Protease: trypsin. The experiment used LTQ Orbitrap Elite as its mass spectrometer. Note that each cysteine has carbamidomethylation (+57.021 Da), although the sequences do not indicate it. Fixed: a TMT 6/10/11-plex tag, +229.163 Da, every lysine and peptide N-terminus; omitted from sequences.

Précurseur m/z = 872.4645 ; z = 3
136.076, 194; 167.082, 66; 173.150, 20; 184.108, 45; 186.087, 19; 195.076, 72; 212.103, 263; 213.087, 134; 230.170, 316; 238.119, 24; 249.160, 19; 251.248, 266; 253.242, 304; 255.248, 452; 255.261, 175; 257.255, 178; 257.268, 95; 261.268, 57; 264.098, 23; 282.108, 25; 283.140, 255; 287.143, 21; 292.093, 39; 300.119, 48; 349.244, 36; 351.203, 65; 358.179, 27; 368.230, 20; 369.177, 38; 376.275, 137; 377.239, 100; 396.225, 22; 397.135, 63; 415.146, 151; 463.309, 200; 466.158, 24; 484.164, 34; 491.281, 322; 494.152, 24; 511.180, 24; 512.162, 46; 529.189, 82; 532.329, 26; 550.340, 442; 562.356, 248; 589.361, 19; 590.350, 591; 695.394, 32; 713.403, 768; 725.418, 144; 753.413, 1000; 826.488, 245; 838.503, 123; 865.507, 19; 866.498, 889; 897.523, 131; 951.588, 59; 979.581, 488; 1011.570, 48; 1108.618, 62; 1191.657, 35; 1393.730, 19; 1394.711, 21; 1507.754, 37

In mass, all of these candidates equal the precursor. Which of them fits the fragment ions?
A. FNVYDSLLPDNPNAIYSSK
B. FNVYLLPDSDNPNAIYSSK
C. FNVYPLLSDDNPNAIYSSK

(B)
Matched b and y ions by option: 14 for A, 17 for B and 14 for C.

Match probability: 0.99
Assignments:
- b4, 753.413
- b5, 866.498
- y4, 713.403
- b3, 590.350
- b6, 979.581
- y3, 550.340
- b2, 491.281
- tag ion, 230.170
- int. NP, 212.103
- int. PNA, 283.140
- a3, 562.356
- y5, 826.488
- y2, 463.309
- imm Y, 136.076
- int. PDSD, 415.146
- a4, 725.418
- y1, 376.275
- int. PD, 213.087
- y6, 897.523
- a5, 838.503
- b1, 377.239
- int. PDSDN, 529.189
- y8, 1108.618
- a6, 951.588
- int. PDS, 300.119
- y7, 1011.570
- int. NP-CO, 184.108
- b11, 1507.754
- a1, 349.244
- b8, 1191.657
- y4-H2O, 695.394
- y3-H2O, 532.329
- int. PDS-H2O, 282.108
- int. PNAI, 396.225
- int. NA, 186.087
- b10, 1393.730